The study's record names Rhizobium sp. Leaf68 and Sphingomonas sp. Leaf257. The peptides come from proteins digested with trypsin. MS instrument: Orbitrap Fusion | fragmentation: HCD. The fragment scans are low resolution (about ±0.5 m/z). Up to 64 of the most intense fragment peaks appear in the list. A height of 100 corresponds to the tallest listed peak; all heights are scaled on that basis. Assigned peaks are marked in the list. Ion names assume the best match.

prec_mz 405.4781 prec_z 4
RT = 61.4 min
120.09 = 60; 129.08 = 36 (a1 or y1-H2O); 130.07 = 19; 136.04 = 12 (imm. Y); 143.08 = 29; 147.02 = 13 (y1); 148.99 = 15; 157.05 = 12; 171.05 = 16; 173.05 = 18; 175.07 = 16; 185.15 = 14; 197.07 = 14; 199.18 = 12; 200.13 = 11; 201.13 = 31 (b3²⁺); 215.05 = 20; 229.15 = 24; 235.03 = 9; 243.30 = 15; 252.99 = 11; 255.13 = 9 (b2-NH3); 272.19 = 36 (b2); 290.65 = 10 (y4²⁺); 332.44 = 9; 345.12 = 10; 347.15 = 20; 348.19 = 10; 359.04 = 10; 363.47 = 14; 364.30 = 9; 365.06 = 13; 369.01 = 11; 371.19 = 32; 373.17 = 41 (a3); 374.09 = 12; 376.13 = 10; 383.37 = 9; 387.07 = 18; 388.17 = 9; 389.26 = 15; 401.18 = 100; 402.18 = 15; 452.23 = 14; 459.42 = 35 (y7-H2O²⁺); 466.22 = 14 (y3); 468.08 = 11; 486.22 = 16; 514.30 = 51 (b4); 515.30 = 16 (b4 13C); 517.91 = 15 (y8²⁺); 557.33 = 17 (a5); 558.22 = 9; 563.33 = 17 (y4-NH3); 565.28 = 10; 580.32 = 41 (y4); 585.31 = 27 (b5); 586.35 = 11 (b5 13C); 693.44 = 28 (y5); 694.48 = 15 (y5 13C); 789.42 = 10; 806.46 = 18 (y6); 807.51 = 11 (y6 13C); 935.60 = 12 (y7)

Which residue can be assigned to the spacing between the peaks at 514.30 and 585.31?
They sit 71.01 apart, and that matches alanine (A) (residue mass 71.04).

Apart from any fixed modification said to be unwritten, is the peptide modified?
No, none.

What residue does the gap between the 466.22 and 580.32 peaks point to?
Taking the difference yields 114.10, in agreement with asparagine (N), residue mass 114.04.

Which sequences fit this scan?
RDEIAVELLNYRK
Assignment confidence: 99%

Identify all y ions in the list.
y1, y3, y4, y5, y6, y7 and y8.